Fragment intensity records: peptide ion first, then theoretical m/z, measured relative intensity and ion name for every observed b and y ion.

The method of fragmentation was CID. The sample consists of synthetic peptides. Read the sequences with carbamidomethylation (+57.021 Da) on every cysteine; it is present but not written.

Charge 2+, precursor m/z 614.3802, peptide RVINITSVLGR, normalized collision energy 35
175.119 | 8 [y1]
232.140 | 11 [y2]
256.177 | 5 [b2]
266.166 | 1 [y5^2]
298.698 | 3 [b5^2]
345.224 | 15 [y3]
349.221 | 2 [b6^2]
369.261 | 12 [b3]
373.232 | 1 [y7^2]
392.737 | 2 [b7^2]
430.253 | 2 [y8^2]
442.272 | 3 [b8^2]
444.293 | 10 [y4]
483.304 | 31 [b4]
486.795 | 3 [y9^2]
498.814 | 6 [b9^2]
531.325 | 30 [y5]
536.330 | 8 [y10^2]
596.388 | 45 [b5]
632.373 | 40 [y6]
697.436 | 17 [b6]
745.457 | 30 [y7]
784.468 | 36 [b7]
859.500 | 43 [y8]
883.536 | 92 [b8]
972.584 | 74 [y9]
996.620 | 52 [b9]
1053.641 | 62 [b10]
1071.652 | 100 [y10]

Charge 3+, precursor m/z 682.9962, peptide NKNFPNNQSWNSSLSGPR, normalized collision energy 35
208.616 | 2 [y4^2]
243.145 | 15 [b2]
265.158 | 3 [y5^2]
272.172 | 13 [y2]
301.158 | 2 [b5^2]
308.674 | 2 [y6^2]
329.193 | 42 [y3]
352.190 | 6 [y7^2]
357.188 | 22 [b3]
358.180 | 13 [b6^2]
409.212 | 11 [y8^2]
415.201 | 12 [b7^2]
416.225 | 65 [y4]
479.230 | 21 [b8^2]
502.251 | 20 [y9^2]
504.257 | 16 [b4]
522.747 | 37 [b9^2]
529.309 | 29 [y5]
545.767 | 29 [y10^2]
601.309 | 33 [b5]
609.797 | 30 [y11^2]
615.786 | 51 [b10^2]
616.341 | 77 [y6]
666.818 | 76 [y12^2]
672.808 | 27 [b11^2]
703.373 | 44 [y7]
715.352 | 97 [b6]
716.324 | 46 [b12^2]
723.840 | 5 [y13^2]
759.840 | 34 [b13^2]
772.366 | 19 [y14^2]
816.382 | 22 [b14^2]
817.416 | 100 [y8]
829.395 | 13 [b7]
845.900 | 32 [y15^2]
859.898 | 57 [b15^2]
888.408 | 10 [b16^2]
902.922 | 67 [y16^2]
936.935 | 16 [b17^2]
957.454 | 18 [b8]
966.969 | 10 [y17^2]
1003.496 | 20 [y9]
1044.486 | 18 [b9]
1090.528 | 16 [y10]
1218.586 | 6 [y11]
1230.565 | 4 [b10]

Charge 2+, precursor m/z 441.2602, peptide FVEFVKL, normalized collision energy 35
132.102 | 3 [y1]
247.144 | 41 [b2]
260.197 | 8 [y2]
359.265 | 4 [y3]
376.187 | 20 [b3]
506.334 | 16 [y4]
523.255 | 5 [b4]
622.324 | 17 [b5]
635.376 | 100 [y5]
734.445 | 3 [y6]
750.419 | 13 [b6]

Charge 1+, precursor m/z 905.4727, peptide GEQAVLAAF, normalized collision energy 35
485.235 | 4 [b5]
598.320 | 9 [b6]
669.357 | 33 [b7]
740.394 | 100 [b8]

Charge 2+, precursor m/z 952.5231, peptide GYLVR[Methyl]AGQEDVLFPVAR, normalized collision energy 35
334.176 | 4 [b3]
433.245 | 2 [b4]
442.277 | 13 [y4]
552.278 | 1 [b10^2]
587.317 | 1 [y10^2]
589.346 | 9 [y5]
601.812 | 2 [b11^2]
603.361 | 3 [b5]
674.398 | 2 [b6]
702.430 | 7 [y6]
731.420 | 2 [b7]
736.404 | 2 [y13^2]
785.939 | 3 [y14^2]
801.498 | 100 [y7]
842.481 | 3 [y15^2]
859.478 | 3 [b8]
865.467 | 1 [b16^2]
916.525 | 19 [y8]
924.012 | 7 [y16^2]
988.521 | 12 [b9]
1045.568 | 6 [y9]
1103.548 | 100 [b10]
1173.626 | 4 [y10]
1202.616 | 7 [b11]
1230.648 | 23 [y11]
1301.685 | 35 [y12]
1315.700 | 15 [b12]
1462.769 | 31 [b13]
1658.890 | 2 [b15]
1729.927 | 11 [b16]

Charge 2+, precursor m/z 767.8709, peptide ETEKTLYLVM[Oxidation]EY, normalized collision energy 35
311.124 | 5 [y2]
360.140 | 6 [b3]
458.159 | 100 [y3]
488.235 | 2 [b4]
489.761 | 12 [b8^2]
539.295 | 4 [b9^2]
557.228 | 44 [y4]
589.283 | 4 [b5]
612.813 | 4 [b10^2]
652.826 | 11 [y10^2]
670.312 | 50 [y5]
677.334 | 27 [b11^2]
702.367 | 30 [b6]
703.350 | 13 [y11^2]
833.375 | 39 [y6]
865.430 | 44 [b7]
946.459 | 5 [y7]
978.514 | 43 [b8]
1047.507 | 4 [y8]
1077.583 | 96 [b9]
1175.602 | 2 [y9]
1224.618 | 18 [b10]
1304.644 | 2 [y10]
1353.661 | 2 [b11]

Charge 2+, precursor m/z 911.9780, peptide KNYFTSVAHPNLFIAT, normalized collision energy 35
553.277 | 2 [b4]
585.319 | 6 [y11^2]
630.312 | 3 [b11^2]
635.843 | 2 [y12^2]
654.325 | 2 [b5]
678.382 | 3 [y6]
686.854 | 7 [b12^2]
741.357 | 2 [b6]
760.388 | 37 [b13^2]
775.435 | 20 [y7]
816.930 | 86 [b14^2]
840.425 | 8 [b7]
852.449 | 100 [b15^2]
983.531 | 9 [y9]
1048.521 | 44 [b9]
1082.599 | 3 [y10]
1169.631 | 6 [y11]
1259.617 | 2 [b11]
1270.679 | 5 [y12]
1372.701 | 5 [b12]
1417.747 | 3 [y13]
1519.769 | 2 [b13]
1580.811 | 3 [y14]
1694.854 | 3 [y15]

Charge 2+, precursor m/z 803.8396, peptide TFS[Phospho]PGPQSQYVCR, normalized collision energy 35
249.123 | 5 [b2]
335.150 | 9 [y2]
416.122 | 8 [b3]
434.218 | 7 [y3]
470.719 | 4 [y7^2]
513.174 | 1 [b4]
519.245 | 38 [y8^2]
547.756 | 5 [y9^2]
570.196 | 4 [b5]
596.282 | 100 [y10^2]
597.281 | 11 [y4]
679.782 | 50 [y11^2]
725.340 | 7 [y5]
753.316 | 3 [y12^2]
795.307 | 7 [b7]
812.372 | 15 [y6]
1010.398 | 1 [b9]
1037.483 | 12 [y8]
1094.505 | 5 [y9]
1173.461 | 2 [b10]
1191.557 | 30 [y10]
1272.530 | 1 [b11]
1358.556 | 1 [y11]
1432.560 | 3 [b12]

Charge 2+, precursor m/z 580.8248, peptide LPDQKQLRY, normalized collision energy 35
182.081 | 3 [y1]
211.144 | 3 [b2]
326.171 | 10 [b3]
338.182 | 11 [y2]
354.214 | 3 [y5^2]
418.243 | 18 [y6^2]
451.266 | 10 [y3]
454.230 | 7 [b4]
475.756 | 48 [y7^2]
490.288 | 48 [b8^2]
524.283 | 100 [y8^2]
707.420 | 11 [y5]
710.383 | 3 [b6]
823.467 | 3 [b7]
835.478 | 25 [y6]
950.505 | 12 [y7]
979.568 | 6 [b8]
1047.558 | 2 [y8]

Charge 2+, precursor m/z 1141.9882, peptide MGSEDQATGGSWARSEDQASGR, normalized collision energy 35
390.210 | 2 [y4]
518.268 | 47 [y5]
633.295 | 10 [y6]
703.824 | 2 [y13^2]
732.335 | 3 [y14^2]
762.338 | 1 [y7]
782.859 | 1 [y15^2]
818.377 | 4 [y16^2]
849.370 | 11 [y8]
882.406 | 100 [y17^2]
883.358 | 4 [b17^2]
939.920 | 17 [y18^2]
947.387 | 1 [b18^2]
1004.441 | 2 [y19^2]
1026.422 | 1 [b20^2]
1047.957 | 7 [y20^2]
1076.508 | 2 [y10]
1406.641 | 1 [y13]
1434.607 | 7 [b14]
1521.639 | 2 [b15]
1650.681 | 10 [b16]
1765.708 | 90 [b17]
1893.767 | 2 [b18]
1964.804 | 1 [b19]

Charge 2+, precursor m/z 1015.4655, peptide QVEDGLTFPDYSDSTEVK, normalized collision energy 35
472.204 | 1 [b4]
563.304 | 3 [y5]
642.309 | 5 [b6]
678.330 | 2 [y6]
743.357 | 7 [b7]
765.362 | 6 [y7]
837.381 | 1 [y15^2]
890.425 | 17 [b8]
901.902 | 3 [y16^2]
928.426 | 6 [y8]
951.436 | 1 [y17^2]
1043.453 | 2 [y9]
1140.505 | 100 [y10]
1265.568 | 2 [b11]
1287.574 | 38 [y11]
1388.622 | 27 [y12]
1501.706 | 2 [y13]
1558.727 | 5 [y14]
1673.754 | 3 [y15]
1802.797 | 2 [y16]

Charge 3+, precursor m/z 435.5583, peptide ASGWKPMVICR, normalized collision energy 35
159.076 | 6 [b2]
175.119 | 2 [y1]
224.620 | 2 [y3^2]
274.155 | 2 [y4^2]
335.150 | 4 [y2]
379.686 | 2 [b7^2]
388.201 | 2 [y6^2]
402.177 | 4 [b4]
429.221 | 25 [b8^2]
448.234 | 10 [y3]
452.249 | 3 [y7^2]
485.763 | 1 [b9^2]
545.288 | 5 [y8^2]
547.302 | 3 [y4]
573.799 | 100 [y9^2]
617.315 | 17 [y10^2]
758.365 | 3 [b7]
775.395 | 2 [y6]
857.434 | 2 [b8]

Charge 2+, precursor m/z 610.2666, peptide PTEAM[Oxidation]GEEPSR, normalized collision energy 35
175.119 | 2 [y1]
199.108 | 25 [b2]
262.151 | 6 [y2]
309.148 | 1 [y5^2]
328.150 | 27 [b3]
359.204 | 66 [y3]
399.187 | 19 [b4]
411.177 | 8 [y7^2]
446.695 | 5 [y8^2]
488.246 | 50 [y4]
511.216 | 27 [y9^2]
546.223 | 29 [b5]
561.740 | 68 [y10^2]
617.289 | 9 [y5]
674.310 | 61 [y6]
732.287 | 17 [b7]
821.346 | 40 [y7]
861.329 | 24 [b8]
892.383 | 36 [y8]
958.382 | 15 [b9]
1021.425 | 100 [y9]
1045.414 | 3 [b10]
1122.473 | 27 [y10]

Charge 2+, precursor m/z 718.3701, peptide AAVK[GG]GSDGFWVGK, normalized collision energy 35
204.134 | 4 [y2]
242.150 | 4 [b3]
303.203 | 12 [y3]
314.674 | 1 [b6^2]
372.188 | 3 [b7^2]
400.698 | 1 [b8^2]
404.703 | 1 [y7^2]
474.233 | 2 [b9^2]
476.730 | 1 [y9^2]
484.288 | 35 [b4]
489.282 | 22 [y4]
541.309 | 9 [b5]
567.272 | 3 [b10^2]
597.799 | 83 [y10^2]
616.807 | 2 [b11^2]
628.341 | 6 [b6]
636.350 | 5 [y5]
645.317 | 4 [b12^2]
647.333 | 98 [y11^2]
682.852 | 8 [y12^2]
693.372 | 30 [y6]
743.368 | 14 [b7]
800.390 | 2 [b8]
808.399 | 11 [y7]
895.431 | 12 [y8]
947.458 | 14 [b9]
952.452 | 100 [y9]
1133.537 | 13 [b10]
1194.590 | 13 [y10]
1232.606 | 31 [b11]
1289.627 | 6 [b12]
1293.659 | 1 [y11]